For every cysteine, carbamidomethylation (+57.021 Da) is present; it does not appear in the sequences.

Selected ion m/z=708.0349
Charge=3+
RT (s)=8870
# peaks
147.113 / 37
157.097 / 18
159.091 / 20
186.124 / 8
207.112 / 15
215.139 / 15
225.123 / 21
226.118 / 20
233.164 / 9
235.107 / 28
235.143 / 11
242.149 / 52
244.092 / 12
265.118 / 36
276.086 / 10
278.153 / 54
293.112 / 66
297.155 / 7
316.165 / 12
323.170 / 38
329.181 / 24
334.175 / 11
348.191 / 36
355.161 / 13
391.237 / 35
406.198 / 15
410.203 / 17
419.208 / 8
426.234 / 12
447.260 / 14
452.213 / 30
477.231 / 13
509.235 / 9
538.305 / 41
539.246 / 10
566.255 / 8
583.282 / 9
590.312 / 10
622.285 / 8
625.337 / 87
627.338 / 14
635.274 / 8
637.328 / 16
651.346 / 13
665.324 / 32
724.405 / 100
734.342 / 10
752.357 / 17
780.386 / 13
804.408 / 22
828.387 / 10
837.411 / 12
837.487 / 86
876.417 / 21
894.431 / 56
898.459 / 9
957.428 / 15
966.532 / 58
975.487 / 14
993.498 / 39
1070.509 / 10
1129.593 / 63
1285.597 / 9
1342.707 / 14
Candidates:
#1 LQSPPQEGGVYELVSFLMK (99%)
Modified residues: none; Calculated mass: 2121.0816 Da; Mass error: +0.6 ppm; Bond coverage: 16 of 18; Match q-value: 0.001; From protein: Nipsnap homolog 3A (NIPSNAP3B, A0A8P4KEW4); Species: Dicentrarchus labrax; Measured neutral mass: 2121.083 Da; Residues whose order the peaks leave open: L1-Q2, P5-Q6
Peak annotations:
ion	m/z
y6+	724.405
y5+	625.337
y7+	837.487
int. YE	293.112
y9+	1129.593
y8+	966.532
b9+	894.431
y2+	278.153
b2+	242.149
y4+	538.305
b10+	993.498
int. PPQ	323.170
y1+	147.113
int. YE-CO	265.118
int. SFL	348.191
y3+	391.237
int. PPQE	452.213
int. SF	235.107
b3+	329.181
b9-H2O+	876.417
b2-NH3+	225.123
int. PQ	226.118
int. GV	157.097
int. QSPP	410.203
int. YEL	406.198
int. SF-CO	207.112
y12+	1342.707
int. LVSF	447.260
b10-H2O+	975.487
b7+	780.386
int. PQE	355.161
b6+	651.346
int. VSF-H2O	316.165
b4+	426.234
b8+	837.411
int. EGG	244.092
int. VSF	334.175
b12+	1285.597
int. PPQEG	509.235
int. PPQEGG	566.255

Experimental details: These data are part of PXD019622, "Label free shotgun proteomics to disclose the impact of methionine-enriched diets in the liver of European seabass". The sample was prepared from Dicentrarchus labrax. Sample details: material: liver; time: 85 days of feeding. Proteolysis: trypsin. Acquired on Q Exactive.